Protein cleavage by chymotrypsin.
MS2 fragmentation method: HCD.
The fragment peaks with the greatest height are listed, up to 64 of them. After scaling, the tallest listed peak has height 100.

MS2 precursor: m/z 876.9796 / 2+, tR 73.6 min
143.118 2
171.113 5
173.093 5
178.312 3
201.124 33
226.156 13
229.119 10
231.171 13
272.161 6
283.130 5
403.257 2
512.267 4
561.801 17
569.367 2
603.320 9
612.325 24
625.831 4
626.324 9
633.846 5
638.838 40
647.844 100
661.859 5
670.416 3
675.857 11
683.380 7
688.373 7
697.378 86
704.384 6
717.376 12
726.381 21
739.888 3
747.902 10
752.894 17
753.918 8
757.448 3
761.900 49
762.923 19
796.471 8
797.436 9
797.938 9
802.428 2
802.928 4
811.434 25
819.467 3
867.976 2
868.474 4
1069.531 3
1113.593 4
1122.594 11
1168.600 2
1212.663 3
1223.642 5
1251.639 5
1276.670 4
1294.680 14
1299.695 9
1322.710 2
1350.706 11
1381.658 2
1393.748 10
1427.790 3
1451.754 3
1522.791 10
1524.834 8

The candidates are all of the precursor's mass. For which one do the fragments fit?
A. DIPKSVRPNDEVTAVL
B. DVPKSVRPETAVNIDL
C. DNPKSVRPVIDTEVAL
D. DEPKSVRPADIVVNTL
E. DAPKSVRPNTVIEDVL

Option A. b and y ions matched in the spectrum: 22 for A, 5 for B, 7 for C, 2 for D and 6 for E.

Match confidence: confident, 99%
Assigned peaks:
143.118  internal AV-CO
171.113  internal AV
173.093  internal TA
201.124  a2
226.156  internal PK
229.119  b2
231.171  y2
272.161  internal VTA
403.257  y4
561.801  b10(2+)
626.324  b11(2+)
675.857  b12(2+)
717.376  b13-H2O(2+)
726.381  b13(2+)
752.894  b14-H2O(2+)
753.918  y14-H2O(2+)
761.900  b14(2+)
762.923  y14(2+)
796.471  b7
802.428  b15-H2O(2+)
802.928  b15-NH3(2+)
811.434  b15(2+)
819.467  y15(2+)
867.976  precursor-H2O(2+)
868.474  precursor-NH3(2+)
1113.593  y10
1122.594  b10
1212.663  y11
1223.642  a11
1251.639  b11
1299.695  y12
1322.710  a12
1350.706  b12
1427.790  y13
1451.754  b13
1522.791  b14
1524.834  y14